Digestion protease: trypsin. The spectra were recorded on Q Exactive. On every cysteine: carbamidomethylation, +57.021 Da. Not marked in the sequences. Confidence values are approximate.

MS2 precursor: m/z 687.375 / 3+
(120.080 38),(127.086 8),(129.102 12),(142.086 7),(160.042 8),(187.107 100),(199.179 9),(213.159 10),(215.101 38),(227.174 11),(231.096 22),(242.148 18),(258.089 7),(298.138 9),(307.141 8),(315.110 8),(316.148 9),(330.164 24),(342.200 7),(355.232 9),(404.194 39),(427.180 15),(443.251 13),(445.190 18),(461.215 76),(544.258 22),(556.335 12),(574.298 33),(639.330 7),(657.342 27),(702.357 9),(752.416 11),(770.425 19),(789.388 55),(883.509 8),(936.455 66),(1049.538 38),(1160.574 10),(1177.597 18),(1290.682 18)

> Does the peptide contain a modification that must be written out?
No reportable modification.

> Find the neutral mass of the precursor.
The value is 2059.103 Da, the product of (m/z − 1.00728) and 3.

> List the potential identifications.
DVTEVLILQLFSQIGPCK - firm, 99%

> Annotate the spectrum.
120.080 -> immonium F | 129.102 -> y1-H2O+ | 187.107 -> a2+ | 199.179 -> int(LI-CO) | 213.159 -> int(VL) | 215.101 -> b2+ | 227.174 -> int(LI) | 231.096 -> int(TE) | 242.148 -> int(LQ) | 258.089 -> int(PC) | 298.138 -> b3-H2O+ | 307.141 -> y2+ | 315.110 -> int(GPC) | 316.148 -> b3+ | 330.164 -> int(VTE) | 342.200 -> int(EVL) | 355.232 -> int(ILQ) | 404.194 -> y3+ | 427.180 -> b4-H2O+ | 445.190 -> b4+ | 461.215 -> y4+ | 544.258 -> b5+ | 574.298 -> y5+ | 639.330 -> b6-H2O+ | 657.342 -> b6+ | 702.357 -> y6+ | 752.416 -> b7-H2O+ | 770.425 -> b7+ | 789.388 -> y7+ | 883.509 -> b8+ | 936.455 -> y8+ | 1049.538 -> y9+ | 1160.574 -> y10-NH3+ | 1177.597 -> y10+ | 1290.682 -> y11+

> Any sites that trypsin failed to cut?
Count: 0.

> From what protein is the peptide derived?
Nucleolysin TIAR (TIAL1, Q01085), residues 19 to 36.